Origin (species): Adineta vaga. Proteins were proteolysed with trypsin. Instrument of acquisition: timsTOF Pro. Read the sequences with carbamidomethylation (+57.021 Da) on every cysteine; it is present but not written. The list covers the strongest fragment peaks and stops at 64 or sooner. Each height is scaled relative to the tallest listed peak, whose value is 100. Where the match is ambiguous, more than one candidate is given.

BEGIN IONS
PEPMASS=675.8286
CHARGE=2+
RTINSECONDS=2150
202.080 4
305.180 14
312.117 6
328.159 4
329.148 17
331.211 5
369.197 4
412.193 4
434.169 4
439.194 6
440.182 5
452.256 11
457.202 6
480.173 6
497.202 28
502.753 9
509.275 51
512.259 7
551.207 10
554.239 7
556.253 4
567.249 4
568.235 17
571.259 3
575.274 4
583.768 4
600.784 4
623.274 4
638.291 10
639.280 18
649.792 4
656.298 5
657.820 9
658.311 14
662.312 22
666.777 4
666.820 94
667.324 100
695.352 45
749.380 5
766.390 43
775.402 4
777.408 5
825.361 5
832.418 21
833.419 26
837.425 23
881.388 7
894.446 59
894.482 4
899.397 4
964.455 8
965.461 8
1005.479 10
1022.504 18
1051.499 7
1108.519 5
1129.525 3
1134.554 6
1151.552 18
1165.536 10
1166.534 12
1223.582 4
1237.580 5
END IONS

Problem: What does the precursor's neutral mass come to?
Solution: That works out to 1349.643 Da: (m/z − 1.00728) × 2.

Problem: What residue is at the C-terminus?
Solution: Lysine, K.

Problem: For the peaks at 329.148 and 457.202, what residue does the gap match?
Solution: The spacing of 128.054 matches glutamine (Q), whose residue mass is 128.059.

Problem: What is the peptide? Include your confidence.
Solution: QAEQGAAWGFTGK, 0.99

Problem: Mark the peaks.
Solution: 667.324 [precursor-NH3++], 666.820 [precursor-H2O++], 894.446 [y9], 509.275 [y5], 695.352 [y6], 766.390 [y7], 497.202 [b5-NH3], 837.425 [y8], 1151.552 [y11], 639.280 [b7-NH3], 1022.504 [y10], 568.235 [b6-NH3], 329.148 [b3], 305.180 [y3], 452.256 [y4], 1005.479 [y10-NH3], 638.291 [b7-H2O], 502.753 [y10-H2O++], 881.388 [b9-H2O], 312.117 [b3-NH3], 439.194 [b4-H2O], 457.202 [b4], 440.182 [b4-NH3], 825.361 [b8-NH3], 656.298 [b7], 899.397 [b9], 328.159 [int. QGAA], 567.249 [b6-H2O], 1129.525 [b11-H2O]

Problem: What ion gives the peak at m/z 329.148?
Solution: At m/z 329.148 the ion is b3, which denotes the first 3 residues (QAE), charge 1+.

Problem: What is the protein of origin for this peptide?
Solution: HpcH/HpaI aldolase/citrate lyase domain-containing protein (EDS130_LOCUS4909, A0A813SUW5, Adineta ricciae), residues 224 to 236; it is shared, with other genes numbering 1.

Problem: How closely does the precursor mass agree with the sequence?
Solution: The error is +4.6 ppm, given a calculated m/z of 675.8255.

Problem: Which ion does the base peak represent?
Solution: mz=667.324; ion=precursor-NH3++; description=the whole peptide after loss of ammonia